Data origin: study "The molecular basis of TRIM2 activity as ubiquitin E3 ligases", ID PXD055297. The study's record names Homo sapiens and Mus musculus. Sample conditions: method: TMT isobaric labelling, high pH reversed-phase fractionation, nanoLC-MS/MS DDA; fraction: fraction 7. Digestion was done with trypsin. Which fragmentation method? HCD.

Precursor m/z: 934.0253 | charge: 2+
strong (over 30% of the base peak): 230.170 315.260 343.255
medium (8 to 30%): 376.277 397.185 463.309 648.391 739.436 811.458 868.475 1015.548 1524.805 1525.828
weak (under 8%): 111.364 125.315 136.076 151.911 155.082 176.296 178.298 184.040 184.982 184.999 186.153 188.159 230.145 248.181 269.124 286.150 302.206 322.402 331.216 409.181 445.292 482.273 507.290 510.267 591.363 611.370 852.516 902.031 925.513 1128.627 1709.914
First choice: [TMT6plex]-LPGNQIFGYGQSK[TMT6plex] (almost certain)
Elemental formula: C80[13C]8H137N19[15N]2O23
Calculated mass: 1866.0405 Da
Error: -2.4 ppm
Explained intensity: 80%
Cleavages seen: 10 of 12
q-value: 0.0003
Residues whose order the peaks leave open: P2-N4
Ion assignments: 376.277 is y1, 463.309 is y2, 591.363 is y3, 648.391 is y4, 811.458 is y5, 868.475 is y6, 1015.548 is y7, 1128.627 is y8, 1524.805 is y12, 343.255 is b1, 611.370 is b4, 739.436 is b5, 852.516 is b6, 315.260 is a1, 925.513 is p-NH3 2+, 155.082 is internal-PG, 269.124 is internal-PGN, 397.185 is internal-PGNQ, 510.267 is internal-PGNQI, 136.076 is immonium Y, 230.170 is tag ion